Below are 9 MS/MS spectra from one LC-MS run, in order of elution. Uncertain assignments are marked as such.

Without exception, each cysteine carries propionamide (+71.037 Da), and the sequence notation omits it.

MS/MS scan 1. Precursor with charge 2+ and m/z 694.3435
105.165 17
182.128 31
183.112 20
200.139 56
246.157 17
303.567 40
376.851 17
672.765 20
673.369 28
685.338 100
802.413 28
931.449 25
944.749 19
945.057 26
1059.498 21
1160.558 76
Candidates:
1. QVTQEEGQ[Deamidated]QLAR (about even, 55%)
2. QVTQEEGQQ[Deamidated]LAR (about even, 40%)
The site of the modification is ambiguous.
Measured neutral mass: 1386.672 Da
Ion assignments for the leading candidate:
200.14,a2
246.16,y2
673.37,y6
685.34,precursor-H2O²⁺
802.41,y7
931.45,y8
1059.50,y9
1160.56,y10

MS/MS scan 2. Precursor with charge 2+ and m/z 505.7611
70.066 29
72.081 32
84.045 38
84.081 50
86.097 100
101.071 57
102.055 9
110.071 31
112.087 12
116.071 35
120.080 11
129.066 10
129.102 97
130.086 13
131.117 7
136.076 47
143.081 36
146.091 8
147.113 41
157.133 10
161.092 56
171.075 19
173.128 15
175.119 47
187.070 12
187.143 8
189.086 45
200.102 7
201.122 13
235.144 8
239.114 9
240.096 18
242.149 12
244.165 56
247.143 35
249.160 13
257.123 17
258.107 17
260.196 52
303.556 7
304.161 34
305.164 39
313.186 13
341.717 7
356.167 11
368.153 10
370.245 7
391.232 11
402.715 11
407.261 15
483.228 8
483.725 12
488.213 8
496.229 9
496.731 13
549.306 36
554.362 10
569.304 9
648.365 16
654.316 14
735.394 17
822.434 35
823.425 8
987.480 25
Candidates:
1. STSSVGTFPK (almost certain, 99%)
Modified residues: none; Molecular formula: C44H71N11O16; Error: -0.4 ppm; Measured neutral mass: 1009.508 Da; Order not fixed by the main ion series: S1-T2, G6-T7
Ion assignments:
70.07,imm(P)
72.08,imm(V)
84.08,imm(K-NH3)
120.08,imm(F)
129.10,y1-H2O
130.09,y1-NH3
147.11,y1
161.09,a2
171.08,b2-H2O
189.09,b2
244.17,y2
258.11,b3-H2O
391.23,y3
402.72,y8-H2O²⁺
549.31,y5
648.37,y6
735.39,y7
822.43,y8

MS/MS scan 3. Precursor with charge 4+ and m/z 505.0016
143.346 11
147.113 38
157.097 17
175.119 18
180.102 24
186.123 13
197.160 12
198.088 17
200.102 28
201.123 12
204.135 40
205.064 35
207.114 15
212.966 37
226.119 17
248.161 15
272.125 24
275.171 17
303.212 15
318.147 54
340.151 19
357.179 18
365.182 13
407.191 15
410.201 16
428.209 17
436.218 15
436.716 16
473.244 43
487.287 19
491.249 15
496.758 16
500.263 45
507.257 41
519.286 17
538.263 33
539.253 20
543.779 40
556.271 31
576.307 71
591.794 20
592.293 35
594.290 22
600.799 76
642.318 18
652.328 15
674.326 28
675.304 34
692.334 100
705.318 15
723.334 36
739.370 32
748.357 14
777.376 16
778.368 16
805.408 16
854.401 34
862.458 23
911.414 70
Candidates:
1. QDLAQLM[Oxidation]NSSGSHKDLAGK with an M+1 precursor (almost certain, 99%)
Modified residues: oxidation on M7; Molecular formula: C82H138N26O31S; Measured neutral mass: 2015.977 Da (M+1 peak); Order not fixed by the main ion series: Q1-L3, S10-L16
Ion assignments:
147.11,y1
186.12,y2-H2O
204.14,y2
275.17,y3
340.15,b3-NH3
357.18,b3
410.20,b4-H2O
428.21,b4
500.26,y10²⁺
538.26,b5-H2O
539.25,b5-NH3
543.78,y11²⁺
556.27,b5
591.79,y12-H2O²⁺
592.29,y12-NH3²⁺
600.80,y12²⁺
642.32,y13-CH4SO²⁺
652.33,b6-NH3
674.33,y13²⁺
748.36,b14-H2O²⁺

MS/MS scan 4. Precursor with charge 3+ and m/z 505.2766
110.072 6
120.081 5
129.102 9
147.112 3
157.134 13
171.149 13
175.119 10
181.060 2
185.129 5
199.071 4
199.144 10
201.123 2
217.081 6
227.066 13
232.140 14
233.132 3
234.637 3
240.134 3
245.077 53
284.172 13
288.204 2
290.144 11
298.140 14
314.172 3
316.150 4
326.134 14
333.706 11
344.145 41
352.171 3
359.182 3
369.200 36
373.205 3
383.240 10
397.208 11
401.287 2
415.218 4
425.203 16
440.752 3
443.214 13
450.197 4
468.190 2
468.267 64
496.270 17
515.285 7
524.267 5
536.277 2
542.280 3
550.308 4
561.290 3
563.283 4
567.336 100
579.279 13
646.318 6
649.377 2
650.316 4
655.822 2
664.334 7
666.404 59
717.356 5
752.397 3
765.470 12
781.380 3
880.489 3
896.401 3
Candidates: no peptide assigned
Measured neutral mass: 1512.808 Da

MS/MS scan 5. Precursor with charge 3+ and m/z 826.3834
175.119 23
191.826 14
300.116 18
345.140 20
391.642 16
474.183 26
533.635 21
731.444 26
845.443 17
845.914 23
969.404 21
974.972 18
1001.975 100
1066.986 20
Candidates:
1. TGGEEPSEVEKNEDEDSLKVER with an M+1 precursor (about even, 60%)
Measured neutral mass: 2476.128 Da (M+1 peak)
Ion assignments:
175.12,y1
345.14,b4
474.18,b5
731.44,y6
1001.98,y17²⁺

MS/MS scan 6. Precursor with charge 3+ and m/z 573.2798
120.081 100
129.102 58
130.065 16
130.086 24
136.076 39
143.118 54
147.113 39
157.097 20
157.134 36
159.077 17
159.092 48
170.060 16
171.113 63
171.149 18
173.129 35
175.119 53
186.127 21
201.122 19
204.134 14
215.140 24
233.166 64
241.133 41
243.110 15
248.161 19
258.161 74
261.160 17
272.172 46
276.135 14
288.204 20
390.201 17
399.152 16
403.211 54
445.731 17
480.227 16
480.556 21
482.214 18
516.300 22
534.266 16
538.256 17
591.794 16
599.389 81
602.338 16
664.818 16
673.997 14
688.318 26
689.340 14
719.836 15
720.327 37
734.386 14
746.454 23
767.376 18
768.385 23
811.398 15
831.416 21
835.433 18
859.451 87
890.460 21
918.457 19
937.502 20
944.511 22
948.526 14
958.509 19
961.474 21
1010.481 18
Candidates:
1. IFQM[Oxidation]DEGLNHIMPR with an M+1 precursor (highly likely, 95%)
Modified residues: oxidation on M4; Molecular formula: C74H117N21O22S2; Measured neutral mass: 1716.818 Da (M+1 peak); Order not fixed by the main ion series: I1-F2, M4-E6, G7-H10
Ion assignments:
120.08,imm(F)
175.12,y1
233.17,a2
261.16,b2
272.17,y2
403.21,y3
516.30,y4
664.82,y11²⁺
719.84,y12-H2O²⁺
720.33,y12-NH3²⁺
937.50,y8

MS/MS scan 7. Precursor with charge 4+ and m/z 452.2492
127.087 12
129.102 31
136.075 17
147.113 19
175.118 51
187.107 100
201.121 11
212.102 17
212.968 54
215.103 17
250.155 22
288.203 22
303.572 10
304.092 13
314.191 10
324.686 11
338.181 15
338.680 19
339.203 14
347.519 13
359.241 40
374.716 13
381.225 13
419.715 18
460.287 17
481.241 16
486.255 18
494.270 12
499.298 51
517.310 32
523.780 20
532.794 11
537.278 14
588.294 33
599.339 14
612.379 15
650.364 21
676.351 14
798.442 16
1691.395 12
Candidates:
1. DVGPHRDLVGELGTAIR with an M+1 precursor (almost certain, 99%)
Modified residues: none; Molecular formula: C77H129N25O25; Measured neutral mass: 1804.968 Da (M+1 peak); Order not fixed by the main ion series: D1-V2, G3-H5, R6-G10
Ion assignments:
175.12,y1
187.11,a2
215.10,b2
250.16,y5-H2O²⁺
288.20,y2
359.24,y3
460.29,y4
486.26,b9-H2O²⁺
499.30,y5-H2O
517.31,y5
523.78,b10²⁺
588.29,b11²⁺
612.38,y6-H2O
650.36,y12²⁺
798.44,y8-H2O

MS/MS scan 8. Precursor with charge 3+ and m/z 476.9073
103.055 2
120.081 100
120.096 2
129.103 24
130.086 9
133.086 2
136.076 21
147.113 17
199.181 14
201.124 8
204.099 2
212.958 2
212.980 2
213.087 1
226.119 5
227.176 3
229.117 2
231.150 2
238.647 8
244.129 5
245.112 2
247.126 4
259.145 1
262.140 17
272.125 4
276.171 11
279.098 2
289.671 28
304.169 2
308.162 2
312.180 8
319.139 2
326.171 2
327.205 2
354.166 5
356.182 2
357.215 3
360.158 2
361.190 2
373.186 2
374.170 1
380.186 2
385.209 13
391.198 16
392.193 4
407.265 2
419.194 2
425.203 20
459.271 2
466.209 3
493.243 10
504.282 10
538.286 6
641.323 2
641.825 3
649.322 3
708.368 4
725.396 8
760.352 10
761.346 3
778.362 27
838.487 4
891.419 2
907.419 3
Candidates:
1. FKDIFQ[Ammonia-loss]EIYDK (more likely than not, 75%)
Measured neutral mass: 1427.700 Da
Ion assignments:
120.08,imm(F)
129.10,y1-H2O
130.09,y1-NH3
136.08,imm(Y)
147.11,y1
201.12,DI-CO internal
204.10,y3-H2O²⁺
229.12,DI internal
244.13,y2-H2O
245.11,y2-NH3
259.15,b2-NH3
262.14,y2
276.17,b2
279.10,YD internal
354.17,Q[Ammonia-loss]EI internal
357.22,KDI internal
373.19,b3-H2O
374.17,b3-NH3
391.20,b3
425.20,y3
504.28,b4
538.29,y4
641.32,y10²⁺
641.83,y10²⁺ M+1
649.32,y5-H2O
760.35,y6-H2O
778.36,y6
891.42,b7
907.42,y7-H2O

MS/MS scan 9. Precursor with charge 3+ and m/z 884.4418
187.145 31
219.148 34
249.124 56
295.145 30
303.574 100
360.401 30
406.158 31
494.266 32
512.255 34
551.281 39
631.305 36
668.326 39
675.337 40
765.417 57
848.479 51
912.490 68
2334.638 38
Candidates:
1. EFEEFVQSSGKDGVVVFTLGSM[Oxidation]IK with an M+2 precursor (about even, 60%)
Measured neutral mass: 2650.304 Da (M+2 peak)
Ion assignments:
249.12,a2
406.16,b3
494.27,y4
551.28,y5
765.42,y7
912.49,y8

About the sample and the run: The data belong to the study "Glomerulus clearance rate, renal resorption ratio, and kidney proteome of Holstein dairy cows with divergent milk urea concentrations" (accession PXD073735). The sample derives from Bos taurus. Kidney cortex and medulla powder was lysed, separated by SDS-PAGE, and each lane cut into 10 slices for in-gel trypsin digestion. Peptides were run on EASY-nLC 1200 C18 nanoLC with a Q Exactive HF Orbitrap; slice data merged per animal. Recorded for this sample: strain: German Holstein; material: kidney cortex and medulla; medium: total mixed ration, 15% crude protein. Protein digestion was performed with trypsin. MS/MS acquired on Q Exactive HF.